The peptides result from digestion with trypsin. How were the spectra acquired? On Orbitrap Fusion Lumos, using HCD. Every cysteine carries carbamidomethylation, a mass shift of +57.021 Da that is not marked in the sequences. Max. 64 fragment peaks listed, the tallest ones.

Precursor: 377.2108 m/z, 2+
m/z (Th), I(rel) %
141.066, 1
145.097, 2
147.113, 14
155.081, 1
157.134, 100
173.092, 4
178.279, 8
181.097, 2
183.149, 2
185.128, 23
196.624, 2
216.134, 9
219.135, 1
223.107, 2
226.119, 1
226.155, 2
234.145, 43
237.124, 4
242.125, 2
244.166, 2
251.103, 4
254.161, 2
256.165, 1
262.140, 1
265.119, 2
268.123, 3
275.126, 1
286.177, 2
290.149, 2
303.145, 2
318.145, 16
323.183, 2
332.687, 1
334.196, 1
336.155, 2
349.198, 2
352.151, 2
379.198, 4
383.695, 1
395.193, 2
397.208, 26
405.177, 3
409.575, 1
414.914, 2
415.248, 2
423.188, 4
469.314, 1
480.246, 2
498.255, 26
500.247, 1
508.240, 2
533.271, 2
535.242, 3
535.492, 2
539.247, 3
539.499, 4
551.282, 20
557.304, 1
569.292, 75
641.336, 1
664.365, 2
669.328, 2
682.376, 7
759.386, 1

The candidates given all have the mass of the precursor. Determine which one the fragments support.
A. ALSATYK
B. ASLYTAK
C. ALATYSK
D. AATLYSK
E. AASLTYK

C, sequence ALATYSK. Count of matched b and y ions: 4 for A, 2 for B, 8 for C, 4 for D and 2 for E.

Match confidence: confident, 99%
What each peak is: int AT-CO 145.097 | y1 147.113 | int AT-H2O 155.081 | a2 157.134 | int AT 173.092 | b2 185.128 | y2-H2O 216.134 | int YS-CO 223.107 | y2 234.145 | int TY-CO 237.124 | int YS 251.103 | b3 256.165 | int TY 265.119 | int LAT 286.177 | int ATY-H2O 318.145 | y6-H2O^2+ 332.687 | int ATY 336.155 | int TYS 352.151 | y3-H2O 379.198 | y3 397.208 | int ATYS 423.188 | y4-H2O 480.246 | y4 498.255 | y5-H2O 551.282 | y5 569.292 | y6-H2O 664.365 | y6 682.376